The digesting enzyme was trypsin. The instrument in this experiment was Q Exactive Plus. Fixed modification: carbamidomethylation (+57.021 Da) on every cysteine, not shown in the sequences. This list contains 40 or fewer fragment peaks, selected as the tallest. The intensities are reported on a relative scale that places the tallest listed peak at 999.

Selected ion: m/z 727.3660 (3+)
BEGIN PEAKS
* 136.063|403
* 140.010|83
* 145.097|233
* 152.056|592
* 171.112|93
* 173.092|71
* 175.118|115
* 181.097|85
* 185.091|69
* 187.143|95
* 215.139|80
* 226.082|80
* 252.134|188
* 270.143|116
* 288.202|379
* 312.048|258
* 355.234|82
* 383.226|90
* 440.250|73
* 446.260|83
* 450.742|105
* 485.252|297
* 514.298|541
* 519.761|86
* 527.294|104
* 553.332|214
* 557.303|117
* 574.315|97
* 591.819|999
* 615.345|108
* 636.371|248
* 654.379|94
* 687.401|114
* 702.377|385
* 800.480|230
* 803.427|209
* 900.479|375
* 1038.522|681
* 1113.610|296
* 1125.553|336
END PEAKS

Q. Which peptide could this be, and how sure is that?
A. TAPTALGITLSSS[+79.9663]PTSTPELR, probability 90%

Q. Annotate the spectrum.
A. 145.097 [a2+] | 173.092 [b2+] | 175.118 [y1+] | 252.134 [b3-H2O+] | 270.143 [b3+] | 288.202 [y2+] | 355.234 [int(ALGI)] | 383.226 [int(PTAL)] | 440.250 [int(PTALG)] | 450.742 [y8++] | 485.252 [y9-H3PO4++] | 514.298 [y4+] | 553.332 [int(PTALGI)] | 615.345 [y5+] | 702.377 [y6+] | 803.427 [y7+] | 900.479 [y8+] | 1113.610 [b12+]

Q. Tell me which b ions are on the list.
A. b2, b3 and b12.